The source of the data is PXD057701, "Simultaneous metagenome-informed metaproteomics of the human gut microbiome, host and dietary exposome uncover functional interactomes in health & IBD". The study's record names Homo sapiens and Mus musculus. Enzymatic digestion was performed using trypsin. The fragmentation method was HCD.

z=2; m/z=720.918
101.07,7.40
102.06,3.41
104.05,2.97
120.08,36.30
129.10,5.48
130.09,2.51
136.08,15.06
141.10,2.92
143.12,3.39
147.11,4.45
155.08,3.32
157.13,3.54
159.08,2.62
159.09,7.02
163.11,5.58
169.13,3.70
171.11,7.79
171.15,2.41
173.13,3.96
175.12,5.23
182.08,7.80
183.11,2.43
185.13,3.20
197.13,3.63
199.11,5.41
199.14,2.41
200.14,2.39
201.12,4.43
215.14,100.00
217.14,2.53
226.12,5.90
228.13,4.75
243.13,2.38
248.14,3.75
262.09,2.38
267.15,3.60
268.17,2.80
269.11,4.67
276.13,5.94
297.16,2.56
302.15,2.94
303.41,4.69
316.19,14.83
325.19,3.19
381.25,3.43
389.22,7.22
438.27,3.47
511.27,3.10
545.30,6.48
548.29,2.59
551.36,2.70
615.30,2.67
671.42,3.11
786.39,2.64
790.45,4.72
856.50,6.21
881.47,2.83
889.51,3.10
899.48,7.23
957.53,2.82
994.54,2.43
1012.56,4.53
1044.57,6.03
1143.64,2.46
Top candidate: QFLWGPGLLITPV [95%]
Theoretical neutral mass: 1439.8177 Da
Intensity explained: 58%
Assigned peaks:
101.07 a1
120.08 immonium F
143.12 internal GL-CO
155.08 internal GP
159.09 immonium W
171.11 internal GL
197.13 y2-H2O
199.11 internal TP
215.14 y2
248.14 a2
268.17 internal PGL
276.13 b2
316.19 y3
325.19 internal GPGL
381.25 internal PGLL
389.22 b3
615.30 b5-NH3
786.39 b7
881.47 b8-H2O
899.48 b8
994.54 b9-H2O
1012.56 b9